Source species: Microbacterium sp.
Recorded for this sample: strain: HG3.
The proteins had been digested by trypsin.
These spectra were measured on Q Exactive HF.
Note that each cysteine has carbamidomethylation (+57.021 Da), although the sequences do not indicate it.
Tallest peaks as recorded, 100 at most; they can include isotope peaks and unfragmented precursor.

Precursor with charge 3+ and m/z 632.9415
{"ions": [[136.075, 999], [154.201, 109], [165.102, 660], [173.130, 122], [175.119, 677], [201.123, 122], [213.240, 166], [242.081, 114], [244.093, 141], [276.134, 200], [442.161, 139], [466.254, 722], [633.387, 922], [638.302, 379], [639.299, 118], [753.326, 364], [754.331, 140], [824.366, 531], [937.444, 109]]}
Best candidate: FQGGEYYDLADGDGPHR
Confidence in the match: probable
PTMs: none
Elemental formula: C83H113N23O29
Theoretical neutral mass: 1895.8075 Da
Precursor error: -2.5 ppm
Share of listed intensity explained: 65%
Neutral mass: 1895.803 Da
Order not fixed by the main ion series: F1-Q2, G3-D8, G12-D13, G14-H16
Peak identities: 136.075: imm Y; 175.119: y1; 244.093: internal GGE; 276.134: b2; 442.161: internal YYD; 466.254: y4; 638.302: y6; 753.326: y7; 754.331: y7 M+1; 824.366: y8; 937.444: y9